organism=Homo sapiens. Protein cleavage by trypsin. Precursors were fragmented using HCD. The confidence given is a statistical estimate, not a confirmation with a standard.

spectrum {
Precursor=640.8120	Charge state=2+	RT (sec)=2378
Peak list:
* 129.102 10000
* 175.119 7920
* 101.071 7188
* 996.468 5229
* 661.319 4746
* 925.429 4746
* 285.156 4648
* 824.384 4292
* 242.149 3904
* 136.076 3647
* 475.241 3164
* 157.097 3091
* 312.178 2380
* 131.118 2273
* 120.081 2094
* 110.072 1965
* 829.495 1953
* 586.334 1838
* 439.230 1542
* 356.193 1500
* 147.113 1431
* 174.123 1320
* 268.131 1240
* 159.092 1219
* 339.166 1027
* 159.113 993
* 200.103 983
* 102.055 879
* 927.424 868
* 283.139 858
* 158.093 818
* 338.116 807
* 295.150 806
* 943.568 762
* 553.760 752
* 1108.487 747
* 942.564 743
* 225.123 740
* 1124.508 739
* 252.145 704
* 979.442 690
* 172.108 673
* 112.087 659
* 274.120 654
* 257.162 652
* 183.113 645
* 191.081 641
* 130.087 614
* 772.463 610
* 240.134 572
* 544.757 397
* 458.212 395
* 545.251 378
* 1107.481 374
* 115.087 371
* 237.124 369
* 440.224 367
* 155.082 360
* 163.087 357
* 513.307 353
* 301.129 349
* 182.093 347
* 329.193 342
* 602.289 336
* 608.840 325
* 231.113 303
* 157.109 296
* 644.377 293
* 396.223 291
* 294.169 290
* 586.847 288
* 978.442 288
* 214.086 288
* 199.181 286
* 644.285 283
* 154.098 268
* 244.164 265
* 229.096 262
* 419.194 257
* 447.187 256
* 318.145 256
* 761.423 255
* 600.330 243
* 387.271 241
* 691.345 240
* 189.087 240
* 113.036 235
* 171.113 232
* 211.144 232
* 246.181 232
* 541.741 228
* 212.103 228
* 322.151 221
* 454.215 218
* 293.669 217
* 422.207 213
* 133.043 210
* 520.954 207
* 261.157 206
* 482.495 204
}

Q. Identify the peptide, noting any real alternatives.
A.
* [Carbamyl]-LQATYWYHR - very high, 99%

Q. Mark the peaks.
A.
101.07 → imm(Q)
110.07 → imm(H)
112.09 → imm(R-NH3)
129.10 → a1
136.08 → imm(Y)
157.10 → b1
157.11 → y1-H2O
158.09 → y1-NH3
159.09 → imm(W)
172.11 → int QA-CO
175.12 → y1
200.10 → int QA
257.16 → a2
268.13 → b2-NH3
285.16 → b2
294.17 → y2-H2O
295.15 → y2-NH3
301.13 → int YH
312.18 → y2
339.17 → b3-NH3
356.19 → b3
439.23 → b4-H2O
454.22 → y6-H2O++
458.21 → y3-NH3
475.24 → y3
544.76 → b8-H2O++
553.76 → b8++
602.29 → b5-H2O
661.32 → y4
824.38 → y5
925.43 → y6
979.44 → y7-NH3
996.47 → y7

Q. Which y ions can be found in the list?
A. y1, y2, y3, y4, y5, y6 and y7.